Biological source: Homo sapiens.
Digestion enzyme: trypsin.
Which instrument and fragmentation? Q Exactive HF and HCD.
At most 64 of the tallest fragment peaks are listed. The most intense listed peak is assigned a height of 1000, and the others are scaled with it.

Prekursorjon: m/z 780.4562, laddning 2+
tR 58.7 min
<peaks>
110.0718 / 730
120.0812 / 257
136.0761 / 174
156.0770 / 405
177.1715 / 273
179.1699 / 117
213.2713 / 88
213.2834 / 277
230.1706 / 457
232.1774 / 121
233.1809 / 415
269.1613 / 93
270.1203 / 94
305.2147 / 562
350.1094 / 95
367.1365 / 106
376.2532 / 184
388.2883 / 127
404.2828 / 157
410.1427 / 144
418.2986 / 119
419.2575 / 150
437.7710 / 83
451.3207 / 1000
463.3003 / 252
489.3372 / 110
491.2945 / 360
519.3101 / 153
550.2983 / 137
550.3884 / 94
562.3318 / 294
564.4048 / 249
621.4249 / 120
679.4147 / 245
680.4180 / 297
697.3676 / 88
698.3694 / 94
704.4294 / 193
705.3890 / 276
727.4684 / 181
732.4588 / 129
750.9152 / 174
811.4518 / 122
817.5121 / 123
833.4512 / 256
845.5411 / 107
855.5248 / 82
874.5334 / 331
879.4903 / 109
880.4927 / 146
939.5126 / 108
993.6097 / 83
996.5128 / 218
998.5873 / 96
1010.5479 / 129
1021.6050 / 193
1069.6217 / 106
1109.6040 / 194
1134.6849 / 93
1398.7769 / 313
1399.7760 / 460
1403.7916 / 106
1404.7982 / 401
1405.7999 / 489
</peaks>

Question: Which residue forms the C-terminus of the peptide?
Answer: Lysine (K)

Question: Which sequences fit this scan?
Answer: (tmtpro)-WAE(me)QYLK(tmtpro) (confidence 90%)

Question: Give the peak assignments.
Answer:
136.0761  immonium Y
305.2147  whole tag
451.3207  y1
463.3003  a1
491.2945  b1
562.3318  b2
564.4048  y2
705.3890  b3
727.4684  y3
833.4512  b4
855.5248  y4
996.5128  b5
998.5873  y5
1069.6217  y6
1109.6040  b6